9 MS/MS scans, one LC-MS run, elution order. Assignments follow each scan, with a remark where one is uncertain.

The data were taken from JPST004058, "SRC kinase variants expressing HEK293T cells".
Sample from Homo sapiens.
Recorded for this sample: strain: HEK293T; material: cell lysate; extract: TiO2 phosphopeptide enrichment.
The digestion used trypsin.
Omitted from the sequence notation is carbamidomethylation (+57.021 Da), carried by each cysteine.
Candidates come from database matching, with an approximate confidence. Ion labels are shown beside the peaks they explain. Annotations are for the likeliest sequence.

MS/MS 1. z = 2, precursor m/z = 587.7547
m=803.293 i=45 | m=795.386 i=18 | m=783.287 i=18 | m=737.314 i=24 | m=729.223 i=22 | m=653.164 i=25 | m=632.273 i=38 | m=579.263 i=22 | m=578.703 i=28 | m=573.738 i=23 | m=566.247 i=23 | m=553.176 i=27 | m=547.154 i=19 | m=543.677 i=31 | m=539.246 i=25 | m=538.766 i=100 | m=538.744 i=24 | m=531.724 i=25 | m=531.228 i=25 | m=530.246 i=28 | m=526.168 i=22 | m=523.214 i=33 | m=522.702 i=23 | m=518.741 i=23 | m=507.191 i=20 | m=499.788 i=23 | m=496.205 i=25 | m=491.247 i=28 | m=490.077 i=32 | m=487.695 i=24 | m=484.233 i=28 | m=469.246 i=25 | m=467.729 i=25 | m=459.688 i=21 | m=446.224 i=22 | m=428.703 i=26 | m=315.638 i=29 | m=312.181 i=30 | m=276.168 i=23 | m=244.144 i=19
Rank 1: no confident match

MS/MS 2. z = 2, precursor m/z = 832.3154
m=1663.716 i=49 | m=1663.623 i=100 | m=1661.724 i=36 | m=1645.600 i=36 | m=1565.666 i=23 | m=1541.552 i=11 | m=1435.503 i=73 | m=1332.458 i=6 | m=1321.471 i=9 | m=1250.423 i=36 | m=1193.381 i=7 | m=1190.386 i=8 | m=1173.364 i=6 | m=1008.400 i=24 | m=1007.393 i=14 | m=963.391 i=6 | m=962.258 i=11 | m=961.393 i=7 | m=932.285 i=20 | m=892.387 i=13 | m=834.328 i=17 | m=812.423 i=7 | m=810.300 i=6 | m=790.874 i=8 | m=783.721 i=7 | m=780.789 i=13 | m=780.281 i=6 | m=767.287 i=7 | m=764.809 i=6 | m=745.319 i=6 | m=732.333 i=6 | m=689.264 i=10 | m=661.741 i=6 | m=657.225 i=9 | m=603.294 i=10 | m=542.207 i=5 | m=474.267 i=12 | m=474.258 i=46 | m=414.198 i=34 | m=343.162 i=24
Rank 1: no reliable match

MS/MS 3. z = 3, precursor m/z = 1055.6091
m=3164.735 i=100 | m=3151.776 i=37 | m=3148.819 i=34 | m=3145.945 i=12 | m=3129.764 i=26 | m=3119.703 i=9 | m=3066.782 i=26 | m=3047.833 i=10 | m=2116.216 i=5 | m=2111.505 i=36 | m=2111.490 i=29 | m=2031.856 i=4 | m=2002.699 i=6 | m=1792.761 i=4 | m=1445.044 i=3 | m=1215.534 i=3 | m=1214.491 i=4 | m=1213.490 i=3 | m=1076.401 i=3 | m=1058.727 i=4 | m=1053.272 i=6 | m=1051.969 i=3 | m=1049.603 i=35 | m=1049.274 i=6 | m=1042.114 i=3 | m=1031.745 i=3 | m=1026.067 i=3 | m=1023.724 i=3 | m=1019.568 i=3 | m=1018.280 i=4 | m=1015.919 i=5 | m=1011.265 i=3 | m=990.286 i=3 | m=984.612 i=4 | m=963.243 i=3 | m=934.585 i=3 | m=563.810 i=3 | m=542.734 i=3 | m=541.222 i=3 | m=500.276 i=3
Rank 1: none found

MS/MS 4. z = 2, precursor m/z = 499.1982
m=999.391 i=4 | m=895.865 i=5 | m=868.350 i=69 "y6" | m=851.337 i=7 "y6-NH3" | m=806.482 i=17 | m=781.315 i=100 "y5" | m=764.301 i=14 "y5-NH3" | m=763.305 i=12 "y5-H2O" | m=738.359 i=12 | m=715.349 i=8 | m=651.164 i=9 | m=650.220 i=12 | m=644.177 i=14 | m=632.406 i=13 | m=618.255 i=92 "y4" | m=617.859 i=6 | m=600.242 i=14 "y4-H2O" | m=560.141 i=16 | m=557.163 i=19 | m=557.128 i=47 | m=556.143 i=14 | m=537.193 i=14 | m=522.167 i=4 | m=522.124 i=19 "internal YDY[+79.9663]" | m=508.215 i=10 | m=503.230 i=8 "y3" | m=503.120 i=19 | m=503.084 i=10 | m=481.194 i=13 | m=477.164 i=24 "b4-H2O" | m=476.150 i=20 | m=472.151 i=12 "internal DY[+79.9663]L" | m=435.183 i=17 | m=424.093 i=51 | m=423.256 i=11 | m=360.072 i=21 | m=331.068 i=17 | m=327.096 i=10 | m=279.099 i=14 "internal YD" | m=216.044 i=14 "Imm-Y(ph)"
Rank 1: ESYDY[+79.9663]LK (confident)
Precursor error: -2.3 ppm; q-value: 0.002

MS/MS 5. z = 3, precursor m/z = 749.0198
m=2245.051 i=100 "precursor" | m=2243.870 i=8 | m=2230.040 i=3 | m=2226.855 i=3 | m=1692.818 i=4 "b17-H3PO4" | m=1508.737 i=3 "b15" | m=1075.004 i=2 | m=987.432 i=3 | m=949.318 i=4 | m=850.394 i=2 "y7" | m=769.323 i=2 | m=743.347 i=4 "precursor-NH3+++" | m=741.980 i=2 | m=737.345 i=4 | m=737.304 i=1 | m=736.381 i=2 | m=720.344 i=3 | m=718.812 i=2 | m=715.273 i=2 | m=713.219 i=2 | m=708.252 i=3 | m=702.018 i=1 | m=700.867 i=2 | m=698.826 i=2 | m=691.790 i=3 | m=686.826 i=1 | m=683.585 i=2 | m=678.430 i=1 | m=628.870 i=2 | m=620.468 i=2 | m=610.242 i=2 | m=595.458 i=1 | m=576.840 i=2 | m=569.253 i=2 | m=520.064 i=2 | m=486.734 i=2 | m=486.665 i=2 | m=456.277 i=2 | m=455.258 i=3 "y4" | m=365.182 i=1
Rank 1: PEEGRPVVSGTGNDIT[+79.9663]TPPNK (unlikely); alternatively QQPFQNLLKEY[+79.9663]FT[+79.9663]SLTK (unlikely); alternatively QQPFQNLLKEY[+79.9663]FTS[+79.9663]LTK (unlikely)

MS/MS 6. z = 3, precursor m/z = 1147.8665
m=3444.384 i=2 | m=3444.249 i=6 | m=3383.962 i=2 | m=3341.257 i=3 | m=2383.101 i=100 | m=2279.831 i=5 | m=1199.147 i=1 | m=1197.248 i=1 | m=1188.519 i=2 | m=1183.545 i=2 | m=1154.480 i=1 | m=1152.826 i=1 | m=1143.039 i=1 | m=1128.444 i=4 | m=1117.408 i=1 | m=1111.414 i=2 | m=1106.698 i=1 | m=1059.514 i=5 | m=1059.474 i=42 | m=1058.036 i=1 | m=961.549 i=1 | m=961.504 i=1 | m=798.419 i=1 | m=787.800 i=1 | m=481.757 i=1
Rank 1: unidentified

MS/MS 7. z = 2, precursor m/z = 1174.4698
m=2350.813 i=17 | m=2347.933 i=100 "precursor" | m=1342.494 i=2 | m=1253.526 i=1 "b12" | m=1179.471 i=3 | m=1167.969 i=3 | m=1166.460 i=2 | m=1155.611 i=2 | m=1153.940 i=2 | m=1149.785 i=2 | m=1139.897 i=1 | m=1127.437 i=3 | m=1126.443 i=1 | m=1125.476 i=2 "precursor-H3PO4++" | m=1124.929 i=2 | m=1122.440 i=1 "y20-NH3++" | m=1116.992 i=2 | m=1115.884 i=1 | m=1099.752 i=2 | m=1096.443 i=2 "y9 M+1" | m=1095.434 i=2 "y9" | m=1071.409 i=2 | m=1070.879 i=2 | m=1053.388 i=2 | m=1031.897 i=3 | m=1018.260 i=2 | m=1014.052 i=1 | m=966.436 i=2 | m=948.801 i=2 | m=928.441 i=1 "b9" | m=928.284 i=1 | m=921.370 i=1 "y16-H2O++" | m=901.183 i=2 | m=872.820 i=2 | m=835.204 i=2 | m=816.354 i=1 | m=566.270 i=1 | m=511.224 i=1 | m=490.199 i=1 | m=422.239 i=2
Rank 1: SLSNSNPDISGT[+79.9663]PTS[+79.9663]PDDEVR (unlikely); alternatively SLSNSNPDIS[+79.9663]GTPTS[+79.9663]PDDEVR (unlikely)
The doubt is over which residue is modified.

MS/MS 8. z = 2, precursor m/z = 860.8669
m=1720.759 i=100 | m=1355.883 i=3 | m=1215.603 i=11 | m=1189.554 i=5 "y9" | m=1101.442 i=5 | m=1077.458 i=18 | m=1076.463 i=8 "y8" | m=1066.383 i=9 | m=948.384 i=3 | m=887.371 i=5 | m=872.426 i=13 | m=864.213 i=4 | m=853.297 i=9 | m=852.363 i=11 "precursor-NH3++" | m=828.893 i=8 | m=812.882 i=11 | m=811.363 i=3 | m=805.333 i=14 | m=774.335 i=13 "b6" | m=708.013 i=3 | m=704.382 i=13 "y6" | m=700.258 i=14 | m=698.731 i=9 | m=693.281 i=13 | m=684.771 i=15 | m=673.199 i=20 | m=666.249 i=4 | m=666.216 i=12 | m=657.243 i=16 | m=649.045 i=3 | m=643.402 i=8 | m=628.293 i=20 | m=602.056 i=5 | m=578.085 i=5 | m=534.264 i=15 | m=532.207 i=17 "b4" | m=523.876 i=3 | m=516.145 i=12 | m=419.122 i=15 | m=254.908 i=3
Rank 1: LCEELEY[+79.9663]SELLDK (likely)

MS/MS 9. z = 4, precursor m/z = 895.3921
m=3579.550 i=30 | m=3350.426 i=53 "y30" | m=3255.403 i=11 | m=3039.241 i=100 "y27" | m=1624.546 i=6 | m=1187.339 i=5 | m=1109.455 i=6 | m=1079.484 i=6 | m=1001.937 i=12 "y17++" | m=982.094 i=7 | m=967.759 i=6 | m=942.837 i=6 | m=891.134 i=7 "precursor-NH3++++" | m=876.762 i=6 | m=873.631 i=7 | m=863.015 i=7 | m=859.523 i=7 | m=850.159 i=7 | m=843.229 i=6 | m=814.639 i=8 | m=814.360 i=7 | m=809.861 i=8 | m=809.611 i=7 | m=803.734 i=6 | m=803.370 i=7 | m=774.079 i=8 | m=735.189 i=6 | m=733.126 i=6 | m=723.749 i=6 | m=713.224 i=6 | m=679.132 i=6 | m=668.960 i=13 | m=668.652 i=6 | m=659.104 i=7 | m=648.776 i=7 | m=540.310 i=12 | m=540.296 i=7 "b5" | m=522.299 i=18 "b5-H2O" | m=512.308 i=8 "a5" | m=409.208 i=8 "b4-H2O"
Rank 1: DLPTIPGVTS[+79.9663]PSSDEPPMEASQSHLRNS[+79.9663]PEDK (unlikely); alternatively DLPTIPGVTSPS[+79.9663]SDEPPMEASQSHLRNS[+79.9663]PEDK (unlikely); alternatively DLPTIPGVTSPSS[+79.9663]DEPPMEASQSHLRNS[+79.9663]PEDK (unlikely); alternatively DLPTIPGVT[+79.9663]SPSSDEPPMEASQSHLRNS[+79.9663]PEDK (unlikely)
The doubt is over which residue is modified.